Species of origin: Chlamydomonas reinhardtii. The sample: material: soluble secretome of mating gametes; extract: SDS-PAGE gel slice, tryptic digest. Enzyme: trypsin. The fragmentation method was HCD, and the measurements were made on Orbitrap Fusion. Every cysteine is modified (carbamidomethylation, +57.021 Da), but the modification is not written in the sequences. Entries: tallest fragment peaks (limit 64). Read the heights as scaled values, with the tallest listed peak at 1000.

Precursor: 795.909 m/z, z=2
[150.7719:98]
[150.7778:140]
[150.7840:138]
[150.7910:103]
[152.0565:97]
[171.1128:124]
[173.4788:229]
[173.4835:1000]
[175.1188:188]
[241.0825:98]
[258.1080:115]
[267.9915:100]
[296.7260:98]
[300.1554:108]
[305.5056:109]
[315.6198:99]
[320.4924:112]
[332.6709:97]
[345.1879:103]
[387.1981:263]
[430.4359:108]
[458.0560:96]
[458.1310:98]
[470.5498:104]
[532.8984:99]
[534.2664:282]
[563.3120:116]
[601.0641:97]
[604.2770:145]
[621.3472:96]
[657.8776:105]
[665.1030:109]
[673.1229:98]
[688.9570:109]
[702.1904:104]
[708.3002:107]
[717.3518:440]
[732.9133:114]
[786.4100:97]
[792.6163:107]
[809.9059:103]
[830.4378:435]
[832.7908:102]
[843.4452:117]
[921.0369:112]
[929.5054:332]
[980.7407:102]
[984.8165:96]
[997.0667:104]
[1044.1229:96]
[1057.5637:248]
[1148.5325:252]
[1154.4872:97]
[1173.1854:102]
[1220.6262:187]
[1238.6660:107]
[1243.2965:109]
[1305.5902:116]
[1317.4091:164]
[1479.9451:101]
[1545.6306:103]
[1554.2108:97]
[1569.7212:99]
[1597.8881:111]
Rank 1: LGEAYQVLGNEELR
ID confidence: 99%
PTMs: none
Monoisotopic mass: 1589.8049 Da
Share of listed intensity explained: 23%
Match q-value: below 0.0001
From protein: J domain-containing protein (CHLRE_06g260350v5, A0A2K3DMQ4)
Protein positions: 205-218
Species: Chlamydomonas reinhardtii
Order not fixed by the main ion series: L1-G2, G9-L13
Assigned peaks: 171.1128: b2; 175.1188: y1; 258.1080: int(GEA); 300.1554: b3; 717.3518: y6; 830.4378: y7; 929.5054: y8; 1057.5637: y9; 1220.6262: y10